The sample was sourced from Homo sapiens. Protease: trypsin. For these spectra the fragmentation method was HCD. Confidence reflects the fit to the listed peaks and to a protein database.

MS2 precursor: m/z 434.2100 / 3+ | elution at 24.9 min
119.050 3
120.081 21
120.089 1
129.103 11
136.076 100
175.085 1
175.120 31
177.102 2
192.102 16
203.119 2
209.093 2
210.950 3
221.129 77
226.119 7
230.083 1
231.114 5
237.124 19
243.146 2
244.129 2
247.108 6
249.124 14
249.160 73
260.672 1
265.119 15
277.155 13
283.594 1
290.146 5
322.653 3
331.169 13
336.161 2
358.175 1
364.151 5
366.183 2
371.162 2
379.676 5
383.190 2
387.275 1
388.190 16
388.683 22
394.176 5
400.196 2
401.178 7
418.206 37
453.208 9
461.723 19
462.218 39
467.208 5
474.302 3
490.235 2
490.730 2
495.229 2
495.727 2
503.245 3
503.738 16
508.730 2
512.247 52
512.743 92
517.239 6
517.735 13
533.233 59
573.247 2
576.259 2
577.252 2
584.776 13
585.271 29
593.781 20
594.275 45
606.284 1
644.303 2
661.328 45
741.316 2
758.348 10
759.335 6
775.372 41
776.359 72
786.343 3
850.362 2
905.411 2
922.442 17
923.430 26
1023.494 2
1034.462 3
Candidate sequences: {"IYTFN[+0.9840]KDQDR": "99%"}
Chemical formula: C57H85N15O20; Protein: UBX domain-containing protein 6 (UBXN6, Q9BZV1); Organism: Homo sapiens; Neutral mass: 1299.608 Da; Residues the ladder does not order: none
Peaks accounted for:
- immonium F, 120.081
- immonium Y, 136.076
- y1, 175.120
- int(TF-CO), 221.129
- int(TF-H2O), 231.114
- int(YT-CO), 237.124
- int(N[+0.9840]K), 244.129
- int(YT-H2O), 247.108
- int(TF), 249.124
- a2, 249.160
- int(YT), 265.119
- b2, 277.155
- y2, 290.146
- y5-NH3++, 322.653
- y5++, 331.169
- int(TFN[+0.9840]), 364.151
- y6-H2O++, 379.676
- y6++, 388.683
- y3-H2O, 400.196
- y3-NH3, 401.178
- y3, 418.206
- y7-H2O++, 453.208
- y7++, 462.218
- y8-H2O++, 503.738
- y8++, 512.743
- y4, 533.233
- y9-H2O++, 585.271
- y9++, 594.275
- y5-NH3, 644.303
- y5, 661.328
- y6-H2O, 758.348
- y6-NH3, 759.335
- y6, 776.359
- y7-H2O, 905.411
- y7, 923.430